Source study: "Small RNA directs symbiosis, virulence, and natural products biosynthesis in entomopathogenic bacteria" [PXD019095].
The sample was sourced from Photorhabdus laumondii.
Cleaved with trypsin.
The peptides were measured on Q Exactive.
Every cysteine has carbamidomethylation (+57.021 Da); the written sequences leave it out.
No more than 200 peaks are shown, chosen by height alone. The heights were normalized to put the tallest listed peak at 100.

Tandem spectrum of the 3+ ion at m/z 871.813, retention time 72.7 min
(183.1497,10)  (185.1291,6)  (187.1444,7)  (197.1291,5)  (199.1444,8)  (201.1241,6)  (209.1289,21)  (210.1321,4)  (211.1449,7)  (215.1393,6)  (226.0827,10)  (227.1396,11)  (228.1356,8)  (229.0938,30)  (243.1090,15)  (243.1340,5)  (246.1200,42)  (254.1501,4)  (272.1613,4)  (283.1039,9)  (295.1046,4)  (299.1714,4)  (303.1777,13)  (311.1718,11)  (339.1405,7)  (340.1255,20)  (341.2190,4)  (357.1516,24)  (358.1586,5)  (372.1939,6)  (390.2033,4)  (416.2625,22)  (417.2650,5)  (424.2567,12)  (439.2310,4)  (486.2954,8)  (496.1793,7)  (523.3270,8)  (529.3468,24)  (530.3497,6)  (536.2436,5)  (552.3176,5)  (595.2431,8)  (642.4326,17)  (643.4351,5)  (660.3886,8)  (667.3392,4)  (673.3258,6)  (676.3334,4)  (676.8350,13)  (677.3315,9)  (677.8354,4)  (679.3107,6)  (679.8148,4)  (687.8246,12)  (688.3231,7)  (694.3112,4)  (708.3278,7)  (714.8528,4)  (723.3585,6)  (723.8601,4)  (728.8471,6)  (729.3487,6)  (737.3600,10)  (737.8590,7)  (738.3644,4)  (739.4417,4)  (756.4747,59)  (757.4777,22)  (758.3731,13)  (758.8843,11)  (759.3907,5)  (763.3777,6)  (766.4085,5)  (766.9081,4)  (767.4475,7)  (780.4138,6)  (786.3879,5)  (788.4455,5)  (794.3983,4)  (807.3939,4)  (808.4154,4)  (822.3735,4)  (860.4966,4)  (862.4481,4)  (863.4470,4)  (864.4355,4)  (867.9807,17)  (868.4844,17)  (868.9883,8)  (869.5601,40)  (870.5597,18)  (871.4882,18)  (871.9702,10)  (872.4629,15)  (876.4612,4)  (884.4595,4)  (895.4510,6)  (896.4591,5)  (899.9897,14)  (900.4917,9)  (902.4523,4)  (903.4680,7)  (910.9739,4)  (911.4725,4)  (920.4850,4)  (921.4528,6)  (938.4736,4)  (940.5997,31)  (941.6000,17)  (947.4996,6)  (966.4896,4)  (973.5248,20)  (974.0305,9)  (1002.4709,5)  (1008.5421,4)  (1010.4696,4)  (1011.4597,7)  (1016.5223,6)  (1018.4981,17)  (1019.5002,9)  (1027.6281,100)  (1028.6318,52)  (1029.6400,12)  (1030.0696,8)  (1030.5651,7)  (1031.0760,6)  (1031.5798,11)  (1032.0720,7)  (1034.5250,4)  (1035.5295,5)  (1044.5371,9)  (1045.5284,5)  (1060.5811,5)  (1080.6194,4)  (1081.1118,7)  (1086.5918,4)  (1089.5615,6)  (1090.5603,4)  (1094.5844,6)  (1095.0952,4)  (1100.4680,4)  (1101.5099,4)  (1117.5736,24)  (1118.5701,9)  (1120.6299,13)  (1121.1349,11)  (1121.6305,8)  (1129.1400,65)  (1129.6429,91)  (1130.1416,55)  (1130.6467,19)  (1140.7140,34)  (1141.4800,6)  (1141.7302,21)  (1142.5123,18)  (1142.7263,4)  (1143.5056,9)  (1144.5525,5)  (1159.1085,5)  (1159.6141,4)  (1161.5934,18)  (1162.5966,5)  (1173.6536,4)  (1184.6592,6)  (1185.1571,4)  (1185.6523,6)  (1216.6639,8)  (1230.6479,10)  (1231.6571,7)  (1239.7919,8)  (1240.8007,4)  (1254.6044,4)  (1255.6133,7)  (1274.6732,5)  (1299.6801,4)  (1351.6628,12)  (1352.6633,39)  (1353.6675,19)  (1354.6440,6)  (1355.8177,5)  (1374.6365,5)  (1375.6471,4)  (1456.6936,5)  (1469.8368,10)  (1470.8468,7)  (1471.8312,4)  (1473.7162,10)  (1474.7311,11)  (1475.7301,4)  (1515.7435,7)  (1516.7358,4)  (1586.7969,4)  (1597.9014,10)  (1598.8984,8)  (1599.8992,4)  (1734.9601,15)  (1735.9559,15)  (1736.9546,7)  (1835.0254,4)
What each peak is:
y(2) +QR 303.1777
y(3) +I 416.2625
y(4) +L 529.3468
y(5) +L 642.4326
y(6) +N 756.4747
y(7) +I 869.5601
y(8) +A 940.5997
y(9) +S 1027.6281
y(10) +I 1140.7140
y(11) +V 1239.7919
y(13) +DD 1469.8368
y(14) +Q 1597.9014
y(15) +H 1734.9601
y(15)++ 867.9807
y(19)++ 1080.6194
y(20)++ +P 1129.1400
b(3) +GGN 229.0938
b(4) +Q 357.1516
b(10) 1016.5223
b(13) +QDD 1374.6365
b(13)++ 687.8246
b(14) +V 1473.7162
b(14)++ 737.3600
b(15) +I 1586.7969
y(6)-NH3 739.4417
y(20)-NH3++ 1120.6299
y(21)-NH3++ 1184.6592
b(4)-H2O 339.1405
b(4)-NH3 340.1255
b(6)-NH3 536.2436
b(8)-NH3 763.3777
b(9)-NH3 862.4481
b(13)-NH3++ 679.3107
b(14)-NH3 1456.6936
b(14)-NH3++ 728.8471
b(20)-NH3++ 1034.5250
internal AI 185.1291
internal PV 197.1291
internal IS 201.1241
internal NL 228.1356
internal NQ 243.1090
internal ISA-H2O 254.1501
internal ISA 272.1613
internal AIN 299.1714
internal PVN 311.1718
internal INL 341.2190
internal PVNL 424.2567
internal NQPV 439.2310
internal HQDD 496.1793
internal PVNLV 523.3270
internal PVNLVH 660.3886
b(4) M+1 358.1586
y(3) M+1 417.2650
y(4) M+1 530.3497
y(5) M+1 643.4351
b(13)-NH3++ M+1 679.8148
b(13)++ M+1 688.3231
b(14)-NH3++ M+1 729.3487
b(14)++ M+1 737.8590
b(14)++ M+2 738.3644
y(6) M+1 757.4777
b(9)-NH3 M+1 863.4470
y(15)++ M+1 868.4844
y(15)++ M+2 868.9883
y(7) M+1 870.5597
y(8) M+1 941.6000
y(9) M+1 1028.6318
y(9) M+2 1029.6400
y(19)++ M+1 1081.1118
y(20)-NH3++ M+1 1121.1349
y(20)-NH3++ M+2 1121.6305
y(20)++ M+1 1129.6429
y(20)++ M+2 1130.1416
y(20)++ M+3 1130.6467
y(10) M+1 1141.7302
y(10) M+2 1142.7263
y(21)-NH3++ M+1 1185.1571
y(21)-NH3++ M+2 1185.6523
y(11) M+1 1240.8007
b(13) M+1 1375.6471
y(13) M+1 1470.8468
y(13) M+2 1471.8312
b(14) M+1 1474.7311
b(14) M+2 1475.7301
y(14) M+1 1598.8984
y(14) M+2 1599.8992
y(15) M+1 1735.9559
y(15) M+2 1736.9546
Peptide call: GGNQPVNLVHQDDVISAINLLIQR, confident, 99%
Chemical formula: C113H189N35O36; Matched intensity: 59%; Bonds covered: 16 of 23; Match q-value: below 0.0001; From protein: NAD-dependent epimerase/dehydratase family protein (GPY51_00540, A0A6L9JDU8)